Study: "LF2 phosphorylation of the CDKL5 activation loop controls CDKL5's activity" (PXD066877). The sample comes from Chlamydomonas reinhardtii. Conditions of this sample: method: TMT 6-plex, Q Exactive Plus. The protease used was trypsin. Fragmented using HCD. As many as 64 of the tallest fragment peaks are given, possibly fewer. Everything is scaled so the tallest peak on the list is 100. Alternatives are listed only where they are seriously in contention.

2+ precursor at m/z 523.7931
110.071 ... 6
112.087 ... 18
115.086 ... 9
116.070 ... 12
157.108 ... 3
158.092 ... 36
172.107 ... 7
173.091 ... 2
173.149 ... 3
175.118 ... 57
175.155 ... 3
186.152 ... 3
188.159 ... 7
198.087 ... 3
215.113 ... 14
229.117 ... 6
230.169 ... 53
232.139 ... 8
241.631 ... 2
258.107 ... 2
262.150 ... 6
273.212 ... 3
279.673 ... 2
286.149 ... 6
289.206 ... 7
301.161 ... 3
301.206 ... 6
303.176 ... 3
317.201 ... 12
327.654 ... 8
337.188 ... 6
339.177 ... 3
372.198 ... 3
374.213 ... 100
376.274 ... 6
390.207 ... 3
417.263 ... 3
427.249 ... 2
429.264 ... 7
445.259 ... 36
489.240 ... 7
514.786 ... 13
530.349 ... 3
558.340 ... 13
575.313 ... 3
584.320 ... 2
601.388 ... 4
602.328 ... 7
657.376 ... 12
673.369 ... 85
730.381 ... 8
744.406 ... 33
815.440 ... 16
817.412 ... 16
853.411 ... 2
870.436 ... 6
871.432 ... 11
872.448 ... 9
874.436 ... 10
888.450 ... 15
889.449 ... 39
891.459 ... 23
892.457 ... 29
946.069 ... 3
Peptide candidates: {"[TMT6plex]-SQIDAAGR": 0.75, "[TMT6plex]-SQLDAAGR": 0.25}
The I/L forms fit the peaks equally well.
Annotated peaks under the best match: 175.118 -> y1; 232.139 -> y2; 303.176 -> y3; 374.213 -> y4; 489.240 -> y5; 602.328 -> y6; 730.381 -> y7; 317.201 -> b1; 445.259 -> b2; 558.340 -> b3; 673.369 -> b4; 744.406 -> b5; 815.440 -> b6; 157.108 -> y1-H2O; 158.092 -> y1-NH3; 215.113 -> y2-NH3; 286.149 -> y3-NH3; 427.249 -> b2-H2O; 289.206 -> a1; 417.263 -> a2; 530.349 -> a3; 514.786 -> prec-H2O++; 229.117 -> internal ID; 258.107 -> internal DAA; 112.087 -> imm(R-NH3); 230.169 -> tag ion